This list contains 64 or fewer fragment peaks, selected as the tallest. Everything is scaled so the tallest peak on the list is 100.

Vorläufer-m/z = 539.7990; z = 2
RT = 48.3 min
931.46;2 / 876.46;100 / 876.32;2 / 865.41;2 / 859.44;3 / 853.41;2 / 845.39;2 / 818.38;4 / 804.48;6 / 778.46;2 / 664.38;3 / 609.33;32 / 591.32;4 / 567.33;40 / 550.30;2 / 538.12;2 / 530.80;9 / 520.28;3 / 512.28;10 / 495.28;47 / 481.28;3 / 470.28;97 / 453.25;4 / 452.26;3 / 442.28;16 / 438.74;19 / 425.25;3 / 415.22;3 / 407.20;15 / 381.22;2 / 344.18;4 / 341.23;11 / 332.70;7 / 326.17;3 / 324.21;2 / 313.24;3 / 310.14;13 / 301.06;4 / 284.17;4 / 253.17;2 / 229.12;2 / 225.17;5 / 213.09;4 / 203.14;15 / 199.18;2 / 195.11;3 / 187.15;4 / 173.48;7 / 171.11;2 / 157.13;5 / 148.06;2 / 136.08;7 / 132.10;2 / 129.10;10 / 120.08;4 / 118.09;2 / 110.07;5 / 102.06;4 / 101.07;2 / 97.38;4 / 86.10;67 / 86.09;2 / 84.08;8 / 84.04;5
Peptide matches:
#1 RLAEPPPDLA	99%
Modifications: none
Theoretical neutral mass: 1077.5819 Da
Precursor mass error: +1.5 ppm
Bond coverage: 7 of 9
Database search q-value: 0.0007
Measured neutral mass: 1077.583 Da
Assignments: 203.14 is y2+ +LA; 415.22 is y4+ +PD; 512.28 is y5+ +P; 609.33 is y6+ +P; 341.23 is b3+ +RLA; 470.28 is b4+ +E; 567.33 is b5+ +P; 284.17 is b5++; 664.38 is b6+ +P; 332.70 is b6++; 381.22 is b7++ +P; 876.46 is b8+ +D; 438.74 is b8++; 495.28 is b9++ +L; 591.32 is y6-H2O+; 253.17 is b2-NH3+; 324.21 is b3-NH3+; 452.26 is b4-H2O+; 453.25 is b4-NH3+; 550.30 is b5-NH3+; 859.44 is b8-NH3+; 313.24 is a3+; 442.28 is a4+; 530.80 is precursor-H2O++; 195.11 is int. PP; 213.09 is int. PD; 229.12 is int. DL; 310.14 is int. PPD; 326.17 is int. PDL; 407.20 is int. PPPD; 520.28 is int. PPPDL; 84.04 is E-H2O immonium; 86.10 is L/I immonium; 102.06 is E immonium

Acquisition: Biological source: Homo sapiens. Experimental condition: run type: fraction series; strain: SK-N-MC expressing HLA-A*02:01; material: cells; health: Ewing sarcoma; treatment: interferon gamma; dose: 100 IU/mL; time: 24 h; extract: HLA class I peptides (bb7.2 immunoprecipitation); fraction: 5. No protease was added before measurement. Instrument: Orbitrap Fusion, HCD.